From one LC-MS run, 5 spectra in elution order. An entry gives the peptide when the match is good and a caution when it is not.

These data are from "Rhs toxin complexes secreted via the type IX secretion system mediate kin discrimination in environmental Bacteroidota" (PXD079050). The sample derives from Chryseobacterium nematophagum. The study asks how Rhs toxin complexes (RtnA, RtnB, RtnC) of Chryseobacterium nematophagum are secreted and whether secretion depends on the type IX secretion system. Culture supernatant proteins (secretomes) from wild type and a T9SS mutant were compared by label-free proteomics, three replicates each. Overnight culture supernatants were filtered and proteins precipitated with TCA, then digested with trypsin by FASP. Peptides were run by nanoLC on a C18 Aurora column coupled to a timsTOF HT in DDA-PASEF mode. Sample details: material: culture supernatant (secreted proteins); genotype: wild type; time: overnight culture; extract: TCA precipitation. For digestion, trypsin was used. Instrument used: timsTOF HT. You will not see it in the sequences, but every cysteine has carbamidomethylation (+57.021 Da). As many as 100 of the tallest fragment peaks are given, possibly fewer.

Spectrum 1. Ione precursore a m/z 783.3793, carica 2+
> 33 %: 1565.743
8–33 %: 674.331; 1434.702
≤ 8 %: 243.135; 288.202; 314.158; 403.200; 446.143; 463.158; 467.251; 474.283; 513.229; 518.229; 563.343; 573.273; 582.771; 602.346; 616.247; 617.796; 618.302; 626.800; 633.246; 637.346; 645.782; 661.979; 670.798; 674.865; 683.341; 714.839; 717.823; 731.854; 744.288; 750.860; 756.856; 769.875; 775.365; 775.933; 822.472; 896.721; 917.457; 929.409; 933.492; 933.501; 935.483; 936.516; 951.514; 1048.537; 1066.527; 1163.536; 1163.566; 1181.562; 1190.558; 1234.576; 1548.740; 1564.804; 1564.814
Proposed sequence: no confident match
Observed mass: 1564.744 Da

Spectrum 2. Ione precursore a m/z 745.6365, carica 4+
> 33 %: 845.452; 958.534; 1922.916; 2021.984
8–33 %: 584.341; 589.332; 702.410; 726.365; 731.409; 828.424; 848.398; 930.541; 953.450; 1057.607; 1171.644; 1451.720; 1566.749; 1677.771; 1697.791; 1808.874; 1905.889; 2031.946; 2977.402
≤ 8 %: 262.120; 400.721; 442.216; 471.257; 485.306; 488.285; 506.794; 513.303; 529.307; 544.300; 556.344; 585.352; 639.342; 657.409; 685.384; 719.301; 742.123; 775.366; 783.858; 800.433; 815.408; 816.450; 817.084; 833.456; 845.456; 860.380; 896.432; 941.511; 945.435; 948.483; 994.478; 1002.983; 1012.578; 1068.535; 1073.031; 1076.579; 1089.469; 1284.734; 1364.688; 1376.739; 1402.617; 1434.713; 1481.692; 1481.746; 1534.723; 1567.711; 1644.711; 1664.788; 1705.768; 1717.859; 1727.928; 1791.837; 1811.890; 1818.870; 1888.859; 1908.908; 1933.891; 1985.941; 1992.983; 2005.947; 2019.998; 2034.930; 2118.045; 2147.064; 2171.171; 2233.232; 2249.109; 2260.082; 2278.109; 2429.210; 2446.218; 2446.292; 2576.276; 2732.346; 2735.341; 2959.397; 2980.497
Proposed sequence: KGDVLAFNIVNIQ(+0.98)DSSSNKDMITNNLK [secure, 98%]
Mods: deamidation on Q13 | Share of listed intensity explained: 77% | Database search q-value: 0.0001 | Protein: Uncharacterized protein (D1632_15940, A0A3M7LA08) | Observed mass: 2978.517 Da
Peaks accounted for: 488.285 is y4, 589.332 is y5, 702.410 is y6, 833.456 is y7, 948.483 is y8, 1076.579 is y9, 1364.688 is y12, 1451.720 is y13, 726.365 is y13^2, 1566.749 is y14, 848.398 is y15^2, 1808.874 is y16, 1922.916 is y17, 2021.984 is y18, 2249.109 is y20, 513.303 is b5, 584.341 is b6, 731.409 is b7, 845.452 is b8, 958.534 is b9, 1057.607 is b10, 529.307 is b10^2, 1171.644 is b11, 1284.734 is b12, 2147.064 is b20, 2278.109 is b21, 471.257 is y4-NH3, 685.384 is y6-NH3, 775.366 is y14-NH3^2, 1677.771 is y15-H2O, 1791.837 is y16-NH3, 896.432 is y16-NH3^2, 1905.889 is y17-NH3, 953.450 is y17-NH3^2, 1002.983 is y18-NH3^2, 2118.045 is y19-NH3, 828.424 is b8-NH3, 941.511 is b9-NH3, 2260.082 is b21-H2O, 485.306 is a5, 556.344 is a6, 930.541 is a9, 262.120 is int. FN

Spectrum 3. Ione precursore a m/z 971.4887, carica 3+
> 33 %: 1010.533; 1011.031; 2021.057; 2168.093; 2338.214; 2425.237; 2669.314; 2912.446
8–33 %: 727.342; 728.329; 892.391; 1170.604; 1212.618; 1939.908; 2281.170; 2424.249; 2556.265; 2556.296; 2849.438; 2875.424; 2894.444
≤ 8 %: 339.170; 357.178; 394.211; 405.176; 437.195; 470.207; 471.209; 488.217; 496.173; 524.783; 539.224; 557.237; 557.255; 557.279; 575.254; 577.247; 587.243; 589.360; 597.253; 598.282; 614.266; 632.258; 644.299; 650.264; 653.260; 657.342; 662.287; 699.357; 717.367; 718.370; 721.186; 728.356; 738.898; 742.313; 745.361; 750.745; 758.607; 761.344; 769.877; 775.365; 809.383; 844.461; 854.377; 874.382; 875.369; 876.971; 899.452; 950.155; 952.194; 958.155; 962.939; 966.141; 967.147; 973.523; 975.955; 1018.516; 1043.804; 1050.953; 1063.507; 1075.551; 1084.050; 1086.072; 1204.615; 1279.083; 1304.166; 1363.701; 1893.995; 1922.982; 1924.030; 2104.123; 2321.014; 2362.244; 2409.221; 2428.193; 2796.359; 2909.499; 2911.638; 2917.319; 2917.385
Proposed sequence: EINMSGIM(+15.99)PGNYIISVETQTQ(+0.98)TVNKK [uncertain, 45%] or EINMSGIM(+15.99)PGNYIISVETQ(+0.98)TQTVNKK [uncertain, 40%] or other [outside chance, 15%]
These differ only in where the modification sits.
Protein: T9SS C-terminal target domain-containing protein (D1632_17680, A0A3M7L6A9) | Observed mass: 2911.444 Da
Peaks accounted for, taking the likeliest candidate: 589.360 is y5, 524.783 is y9^2, 1363.701 is y12, 738.898 is y13^2, 876.971 is y15^2, 1924.030 is y17, 2021.057 is y18, 1011.031 is y18^2, 2168.093 is y19, 2281.170 is y20, 2338.214 is y21, 2425.237 is y22, 2556.265 is y23, 357.178 is b3, 488.217 is b4, 575.254 is b5, 745.361 is b7, 892.391 is b8, 1075.551 is y19-H2O^2, 1204.615 is y22-NH3^2, 339.170 is b3-H2O, 470.207 is b4-H2O, 557.237 is b5-H2O, 614.266 is b6-H2O, 727.342 is b7-H2O, 728.329 is b7-NH3, 874.382 is b8-H2O, 875.369 is b8-NH3, 950.155 is parent-CH4SO^3, 2912.446 is parent

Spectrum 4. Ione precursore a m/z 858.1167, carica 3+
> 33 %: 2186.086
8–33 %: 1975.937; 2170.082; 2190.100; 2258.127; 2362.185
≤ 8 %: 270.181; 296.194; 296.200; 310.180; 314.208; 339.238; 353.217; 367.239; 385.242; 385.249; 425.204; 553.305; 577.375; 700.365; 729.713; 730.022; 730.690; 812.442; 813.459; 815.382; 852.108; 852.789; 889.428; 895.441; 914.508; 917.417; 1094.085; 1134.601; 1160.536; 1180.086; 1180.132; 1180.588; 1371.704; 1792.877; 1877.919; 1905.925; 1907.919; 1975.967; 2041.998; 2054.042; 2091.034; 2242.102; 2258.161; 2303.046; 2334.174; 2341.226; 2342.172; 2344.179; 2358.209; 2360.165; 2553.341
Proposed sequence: LVTAPLAN(+0.98)GTFN(+0.98)TQDLTLFKDYK [uncertain, 50%] or LVTAPLANGTFN(+0.98)TQDLTLFKDYK as its M+1 isotope [outside chance, 20%] or LVTAPLAN(+0.98)GTFNTQ(+0.98)DLTLFKDYK [outside chance, 15%] or LVTAPLANGTFN(+0.98)TQ(+0.98)DLTLFKDYK [outside chance, 10%]
Observed mass: 2571.328 Da
Peaks accounted for, taking the likeliest candidate: 310.180 is y2, 425.204 is y3, 553.305 is y4, 700.365 is y5, 813.459 is y6, 914.508 is y7, 1371.704 is y11, 2091.034 is y18, 2360.165 is y21, 1180.588 is y21^2, 314.208 is b3, 385.242 is b4, 2170.082 is y19-H2O, 2242.102 is y20-NH3, 2342.172 is y21-H2O, 296.200 is b3-H2O, 367.239 is b4-H2O, 577.375 is b6-H2O, 852.108 is parent-H2O^3

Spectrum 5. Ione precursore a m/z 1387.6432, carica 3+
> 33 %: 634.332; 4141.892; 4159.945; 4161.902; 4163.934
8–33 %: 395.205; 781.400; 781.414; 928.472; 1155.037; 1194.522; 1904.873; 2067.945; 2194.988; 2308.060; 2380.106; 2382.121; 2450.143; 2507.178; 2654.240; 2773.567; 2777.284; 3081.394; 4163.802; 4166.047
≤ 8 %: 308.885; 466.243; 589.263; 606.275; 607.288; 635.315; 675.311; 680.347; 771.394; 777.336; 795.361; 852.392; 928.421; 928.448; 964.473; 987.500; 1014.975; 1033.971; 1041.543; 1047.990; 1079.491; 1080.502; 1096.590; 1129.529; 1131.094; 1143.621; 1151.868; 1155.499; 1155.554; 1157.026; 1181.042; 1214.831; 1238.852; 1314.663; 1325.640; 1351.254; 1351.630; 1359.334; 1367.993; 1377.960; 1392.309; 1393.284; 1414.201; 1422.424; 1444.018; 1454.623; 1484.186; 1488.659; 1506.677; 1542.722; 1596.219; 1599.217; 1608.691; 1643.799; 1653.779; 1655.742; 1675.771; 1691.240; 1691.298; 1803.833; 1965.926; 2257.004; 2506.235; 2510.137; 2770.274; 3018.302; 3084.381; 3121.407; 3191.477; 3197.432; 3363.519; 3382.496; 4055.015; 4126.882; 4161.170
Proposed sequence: SNVGTFSTGLDDPTNFGAALQYTCTNNGN(+0.98)TLFFPAAGYR [uncertain, 55%] or SNVGTFSTGLDDPTNFGAALQYTCTNN(+0.98)GNTLFFPAAGYR [outside chance, 35%] or SNVGTFSTGLDDPTNFGAALQYTCTN(+0.98)NGNTLFFPAAGYR [outside chance, 5%]
These differ only in where the modification sits.
Protein: Fibrobacter succinogenes major paralogous domain-containing protein (D1632_03365, A0A3M7LE72) | Observed mass: 4159.908 Da
Peaks accounted for, taking the likeliest candidate: 395.205 is y3, 466.243 is y4, 634.332 is y6, 781.400 is y7, 928.472 is y8, 1041.543 is y9, 1314.663 is y12, 1542.722 is y14, 1643.799 is y15, 1803.833 is y16, 1904.873 is y17, 2067.945 is y18, 1155.037 is y20^2, 2380.106 is y21, 1484.186 is y27^2, 3197.432 is y29, 1599.217 is y29^2, 1655.742 is y30^2, 964.473 is b10, 1079.491 is b11, 1194.522 is b12, 1506.677 is b15, 1965.926 is b20, 2257.004 is b22, 1675.771 is y31-NH3^2, 589.263 is b6-NH3, 675.311 is b7-H2O, 777.336 is b8-NH3, 1488.659 is b15-H2O, 3363.519 is b32-NH3, 1080.502 is b11 M+1